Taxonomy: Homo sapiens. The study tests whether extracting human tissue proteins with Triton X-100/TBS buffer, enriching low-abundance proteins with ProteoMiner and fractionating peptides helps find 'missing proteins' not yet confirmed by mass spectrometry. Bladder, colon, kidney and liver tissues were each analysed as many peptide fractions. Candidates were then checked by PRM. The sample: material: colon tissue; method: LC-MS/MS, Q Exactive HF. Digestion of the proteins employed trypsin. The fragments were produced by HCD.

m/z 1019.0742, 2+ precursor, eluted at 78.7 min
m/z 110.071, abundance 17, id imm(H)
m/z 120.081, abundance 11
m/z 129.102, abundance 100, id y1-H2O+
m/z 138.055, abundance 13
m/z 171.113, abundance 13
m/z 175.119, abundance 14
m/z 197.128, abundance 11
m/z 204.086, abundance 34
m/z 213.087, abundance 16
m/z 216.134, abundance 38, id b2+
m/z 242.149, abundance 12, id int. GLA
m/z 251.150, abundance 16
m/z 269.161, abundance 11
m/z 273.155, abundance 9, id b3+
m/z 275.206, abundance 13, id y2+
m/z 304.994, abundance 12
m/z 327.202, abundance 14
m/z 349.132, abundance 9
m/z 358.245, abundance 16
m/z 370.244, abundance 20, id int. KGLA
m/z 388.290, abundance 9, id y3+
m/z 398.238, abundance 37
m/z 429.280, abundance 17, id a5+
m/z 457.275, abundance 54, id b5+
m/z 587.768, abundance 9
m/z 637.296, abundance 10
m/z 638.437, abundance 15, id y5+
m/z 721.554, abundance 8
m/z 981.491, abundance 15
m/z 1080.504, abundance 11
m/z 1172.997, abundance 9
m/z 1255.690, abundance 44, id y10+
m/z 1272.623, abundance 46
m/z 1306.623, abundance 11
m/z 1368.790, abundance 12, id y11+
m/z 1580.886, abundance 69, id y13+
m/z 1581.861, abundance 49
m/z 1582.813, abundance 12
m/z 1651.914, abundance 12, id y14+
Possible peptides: {"SKGLAPDLPEDLYHLIKK": "almost certain"}
Modifications: none
Calculated monoisotopic mass: 2036.1306 Da
Error: +1.6 ppm
Share of listed intensity explained: 52%
Cleavages seen: 9 of 17
Protein: Small ribosomal subunit protein uS15 (RPS13, P62277)
Measured neutral mass: 2036.134 Da
Order taken from the database: S1-K2, P6-D7, P9-Y13, H14-L15